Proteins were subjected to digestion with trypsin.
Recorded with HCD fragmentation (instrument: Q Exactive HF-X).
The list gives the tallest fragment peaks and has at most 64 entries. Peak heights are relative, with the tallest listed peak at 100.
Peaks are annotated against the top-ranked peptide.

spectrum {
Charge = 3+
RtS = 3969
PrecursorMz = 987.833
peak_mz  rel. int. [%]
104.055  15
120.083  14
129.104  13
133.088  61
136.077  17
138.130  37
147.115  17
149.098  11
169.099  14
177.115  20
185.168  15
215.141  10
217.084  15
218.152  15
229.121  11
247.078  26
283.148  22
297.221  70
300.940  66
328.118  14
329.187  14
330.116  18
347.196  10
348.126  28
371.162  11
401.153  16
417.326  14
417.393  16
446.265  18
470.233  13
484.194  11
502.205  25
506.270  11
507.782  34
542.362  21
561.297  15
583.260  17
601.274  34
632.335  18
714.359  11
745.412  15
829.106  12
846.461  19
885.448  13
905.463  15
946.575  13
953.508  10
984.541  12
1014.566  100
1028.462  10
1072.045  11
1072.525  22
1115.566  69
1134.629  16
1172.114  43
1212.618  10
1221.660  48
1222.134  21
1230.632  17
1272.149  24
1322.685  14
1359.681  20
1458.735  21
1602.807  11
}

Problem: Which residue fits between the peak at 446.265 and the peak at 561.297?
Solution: Subtraction gives 115.032, which matches the residue mass of aspartate (D) (115.027).

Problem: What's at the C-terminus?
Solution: Lysine, written K.

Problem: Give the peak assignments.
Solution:
y1: 147.12
y2: 218.15
y3: 347.20
y4: 446.27
y5: 561.30
y6: 632.34
y7: 745.41
y8: 846.46
y10: 1014.57
y10^2+: 507.78
y12: 1230.63
y13: 1359.68
y14: 1458.74
y17^2+: 905.46
y20^2+: 1072.05
y21^2+: 1115.57
y22^2+: 1172.11
y23^2+: 1221.66
y24^2+: 1272.15
b2: 247.08
b3: 348.13
b15: 1602.81
y1-18: 129.10
y3-18: 329.19
y12-18: 1212.62
b3-18: 330.12
b4-18: 401.15
b5-18: 502.21
b6-18: 601.27
b7-18: 714.36
internal-PA: 169.10
internal-TL: 215.14
internal-DT: 217.08
internal-VE: 229.12
imm M: 104.06
imm Y: 136.08

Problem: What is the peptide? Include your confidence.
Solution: MDTATVISGYLHDVVEDTPATLADVEAK, 99%

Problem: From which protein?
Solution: GTP diphosphokinase (KIJ12_02345, A0A9Q3SX77, Leuconostoc gasicomitatum), residues 66 to 93 (other genes whose proteins hold it: 1).

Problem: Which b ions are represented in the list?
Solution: b2, b3 and b15.

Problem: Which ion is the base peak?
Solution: At m/z 1014.566 the ion is y10, which denotes the last 10 residues (PATLADVEAK), charge 1+.

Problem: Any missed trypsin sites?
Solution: No.